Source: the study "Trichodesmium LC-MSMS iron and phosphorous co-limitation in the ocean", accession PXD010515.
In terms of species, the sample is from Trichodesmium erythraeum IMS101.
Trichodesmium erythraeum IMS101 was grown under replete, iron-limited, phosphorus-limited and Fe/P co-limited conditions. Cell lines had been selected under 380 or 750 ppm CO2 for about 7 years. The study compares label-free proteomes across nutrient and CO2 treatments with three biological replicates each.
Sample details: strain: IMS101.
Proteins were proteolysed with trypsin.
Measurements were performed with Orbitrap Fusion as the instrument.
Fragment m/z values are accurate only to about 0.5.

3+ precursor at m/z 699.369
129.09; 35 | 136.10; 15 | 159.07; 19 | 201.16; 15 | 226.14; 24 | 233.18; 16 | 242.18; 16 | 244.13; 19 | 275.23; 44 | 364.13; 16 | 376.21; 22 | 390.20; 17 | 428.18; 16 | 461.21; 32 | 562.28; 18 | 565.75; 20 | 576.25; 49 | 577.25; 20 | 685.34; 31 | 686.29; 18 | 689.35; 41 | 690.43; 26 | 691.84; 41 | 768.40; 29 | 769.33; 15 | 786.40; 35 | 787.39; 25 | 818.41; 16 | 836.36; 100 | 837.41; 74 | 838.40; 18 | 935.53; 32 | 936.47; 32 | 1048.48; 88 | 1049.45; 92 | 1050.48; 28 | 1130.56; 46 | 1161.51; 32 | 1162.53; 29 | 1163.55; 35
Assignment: KLADAGETFDLVFIDADKK 99%
Modified residues: none
Molecular formula: C95H150N22O31
Monoisotopic mass: 2095.0837 Da
Matched intensity: 55%
Bonds covered: 12 of 18
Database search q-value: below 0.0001
Protein: Caffeoyl-CoA O-methyltransferase (Tery_2976, Q110E0)
Residues: 182-200
Observed mass: 2095.085 Da
Residues whose order the peaks leave open: K1-L2, A3-D4, A5-E7, D10-L11
Marked peaks: 836.36 y7, 1048.48 b10 or y9, 576.25 y5, 275.23 y2, 689.35 y6, 129.09 y1-H2O, 1163.55 y10, 786.40 b8, 461.21 y4, 1161.51 b11, 935.53 y8, 685.34 b7, 1162.53 b11 iso1, 768.40 b8-H2O, 577.25 y5 iso1, 686.29 b7 iso1, 390.20 y3, 818.41 b15++ or y7-H2O, 428.18 b4, 242.18 b2